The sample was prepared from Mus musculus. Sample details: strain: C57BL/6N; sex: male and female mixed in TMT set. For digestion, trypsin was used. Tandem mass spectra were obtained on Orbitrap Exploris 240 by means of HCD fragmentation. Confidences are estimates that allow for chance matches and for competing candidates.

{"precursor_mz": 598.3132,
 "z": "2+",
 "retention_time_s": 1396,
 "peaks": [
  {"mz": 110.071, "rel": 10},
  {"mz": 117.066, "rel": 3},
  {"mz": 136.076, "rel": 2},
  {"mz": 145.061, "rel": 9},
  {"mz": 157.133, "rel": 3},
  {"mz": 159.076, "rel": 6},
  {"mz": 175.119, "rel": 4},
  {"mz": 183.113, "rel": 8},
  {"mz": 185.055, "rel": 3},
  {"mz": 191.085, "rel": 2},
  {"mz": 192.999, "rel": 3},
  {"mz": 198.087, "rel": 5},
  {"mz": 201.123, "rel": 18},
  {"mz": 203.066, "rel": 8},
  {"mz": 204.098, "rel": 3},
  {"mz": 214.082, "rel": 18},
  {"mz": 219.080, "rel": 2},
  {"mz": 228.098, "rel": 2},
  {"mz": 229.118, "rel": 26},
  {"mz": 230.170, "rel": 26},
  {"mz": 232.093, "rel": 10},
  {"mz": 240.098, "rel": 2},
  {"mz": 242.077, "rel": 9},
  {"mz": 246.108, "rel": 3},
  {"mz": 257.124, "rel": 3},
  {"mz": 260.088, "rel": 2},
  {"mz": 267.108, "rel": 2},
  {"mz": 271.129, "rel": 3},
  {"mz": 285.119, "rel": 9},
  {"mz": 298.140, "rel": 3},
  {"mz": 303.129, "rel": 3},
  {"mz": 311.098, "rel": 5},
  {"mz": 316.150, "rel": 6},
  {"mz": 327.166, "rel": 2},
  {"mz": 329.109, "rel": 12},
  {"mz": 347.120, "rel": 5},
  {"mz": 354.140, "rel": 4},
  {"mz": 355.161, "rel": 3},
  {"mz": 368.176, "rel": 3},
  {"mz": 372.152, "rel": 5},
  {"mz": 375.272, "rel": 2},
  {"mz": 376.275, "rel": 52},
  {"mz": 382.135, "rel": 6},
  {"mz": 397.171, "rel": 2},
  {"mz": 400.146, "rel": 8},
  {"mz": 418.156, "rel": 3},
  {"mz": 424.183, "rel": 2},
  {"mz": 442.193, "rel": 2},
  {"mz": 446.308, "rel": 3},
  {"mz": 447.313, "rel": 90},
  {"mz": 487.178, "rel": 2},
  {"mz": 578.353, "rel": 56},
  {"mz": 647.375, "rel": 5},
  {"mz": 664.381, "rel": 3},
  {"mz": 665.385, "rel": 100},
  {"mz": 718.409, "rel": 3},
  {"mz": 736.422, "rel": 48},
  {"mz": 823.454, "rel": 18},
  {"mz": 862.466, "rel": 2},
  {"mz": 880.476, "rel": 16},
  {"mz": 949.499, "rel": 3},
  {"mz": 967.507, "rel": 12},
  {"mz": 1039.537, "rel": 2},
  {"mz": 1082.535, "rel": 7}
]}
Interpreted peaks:
117.066,internal SG-28
145.061,internal SG
159.076,internal SA
185.055,internal DS-18
191.085,internal SM-28
201.123,a2
203.066,internal DS
214.082,internal SGS-18
219.080,internal SM
228.098,internal SAS-18
229.118,b2
230.170,tag ion
232.093,internal SGS
242.077,internal DSG-18
246.108,internal SAS
260.088,internal DSG
298.140,b3-18
303.129,internal SGSA
316.150,b3
347.120,internal DSGS
355.161,b4-18
376.275,y1
442.193,b5-18
447.313,y2
578.353,y3
647.375,y4-18
665.385,y4
718.409,y5-18
736.422,y5
823.454,y6
862.466,y7-18
880.476,y7
949.499,y8-18
967.507,y8
1082.535,y9
Top candidate: LDSGSASMAK(+229.16) (0.99)
Mods: a TMT 6/10/11-plex tag on K10
Molecular formula: C46[13C]4H87N12[15N]O18S
Explained intensity: 82%
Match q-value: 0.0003
From protein: Long-chain specific acyl-CoA dehydrogenase, mitochondrial (Acadl, P51174)
Protein positions: 360-369
Protein's organism: Mus musculus
Precursor neutral mass: 1194.612 Da